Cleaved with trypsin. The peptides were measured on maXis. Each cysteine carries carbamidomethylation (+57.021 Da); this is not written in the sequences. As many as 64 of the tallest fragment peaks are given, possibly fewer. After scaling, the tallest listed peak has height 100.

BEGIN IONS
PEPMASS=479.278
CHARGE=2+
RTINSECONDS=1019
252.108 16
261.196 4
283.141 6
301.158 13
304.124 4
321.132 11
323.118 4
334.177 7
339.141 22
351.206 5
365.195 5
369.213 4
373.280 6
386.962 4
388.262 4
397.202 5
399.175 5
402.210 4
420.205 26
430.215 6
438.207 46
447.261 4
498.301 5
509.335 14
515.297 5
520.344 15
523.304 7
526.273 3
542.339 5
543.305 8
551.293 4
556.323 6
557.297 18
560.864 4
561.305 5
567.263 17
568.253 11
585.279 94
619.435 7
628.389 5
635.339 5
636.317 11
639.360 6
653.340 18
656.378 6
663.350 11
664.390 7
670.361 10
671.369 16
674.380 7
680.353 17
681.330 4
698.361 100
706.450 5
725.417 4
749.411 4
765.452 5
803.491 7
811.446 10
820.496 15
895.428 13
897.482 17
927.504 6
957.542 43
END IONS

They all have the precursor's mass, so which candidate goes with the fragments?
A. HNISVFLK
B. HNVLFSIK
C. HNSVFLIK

Answer: C
Tally of matched b and y ions: 7 for A, 5 for B and 10 for C.

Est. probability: 99%
Ion assignments:
y3 373.280
y4 520.344
y6 706.450
y7 820.496
b2 252.108
b3 339.141
b4 438.207
b5 585.279
b6 698.361
b7 811.446
b3-18 321.132
b4-18 420.205
b5-18 567.263
b5-17 568.253
b6-18 680.353
b6-17 681.330
int SVF 334.177
int SVFL 447.261